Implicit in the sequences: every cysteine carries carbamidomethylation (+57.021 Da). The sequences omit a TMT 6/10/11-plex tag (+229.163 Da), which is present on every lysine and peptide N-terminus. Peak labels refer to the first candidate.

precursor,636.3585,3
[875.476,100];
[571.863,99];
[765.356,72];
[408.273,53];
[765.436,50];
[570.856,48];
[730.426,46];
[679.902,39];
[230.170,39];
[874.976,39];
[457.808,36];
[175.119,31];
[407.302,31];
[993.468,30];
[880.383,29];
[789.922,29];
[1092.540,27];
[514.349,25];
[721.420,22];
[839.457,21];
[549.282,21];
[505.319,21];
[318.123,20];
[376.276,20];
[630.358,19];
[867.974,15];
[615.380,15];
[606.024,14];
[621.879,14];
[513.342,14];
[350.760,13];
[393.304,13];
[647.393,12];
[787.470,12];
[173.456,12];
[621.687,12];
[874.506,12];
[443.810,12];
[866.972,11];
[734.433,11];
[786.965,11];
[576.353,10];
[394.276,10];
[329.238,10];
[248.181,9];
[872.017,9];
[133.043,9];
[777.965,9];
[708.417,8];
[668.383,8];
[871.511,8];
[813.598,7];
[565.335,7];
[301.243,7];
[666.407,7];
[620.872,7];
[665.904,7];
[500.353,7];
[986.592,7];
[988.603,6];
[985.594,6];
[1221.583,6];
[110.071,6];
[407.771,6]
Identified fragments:
y(1): 175.119
y(4): 549.282
y(6): 765.356
y(7): 880.383
y(8): 993.468
y(9): 1092.540
y(10): 1221.583
y(11)++: 789.922
b(1): 329.238
b(3)++: 408.273
b(4)++: 457.808
b(5)++: 514.349
b(6)++: 571.863
b(7)++: 615.380
b(8)++: 679.902
b(9)++: 730.426
b(10)++: 786.965
y(2)-NH3: 318.123
b(9)-H2O++: 721.420
b(10)-H2O++: 777.965
a(1): 301.243
parent-H2O+++: 630.358
immonium C(cam): 133.043
tag ion: 230.170
b(10)++ 13C: 787.470
Candidate sequences:
* VKEVLDSETLCR [secure]
Mods: only the fixed ones
Precursor mass error: -3.3 ppm
Intensity explained: 53%
Backbone bonds with an ion: 11 of 11

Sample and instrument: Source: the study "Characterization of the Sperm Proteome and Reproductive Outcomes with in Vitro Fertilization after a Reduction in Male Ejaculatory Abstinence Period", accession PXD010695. Source species: Homo sapiens. Sample conditions: material: sperm from semen; clinical group: normal. The proteins had been digested by trypsin. Setup: Orbitrap Fusion, HCD.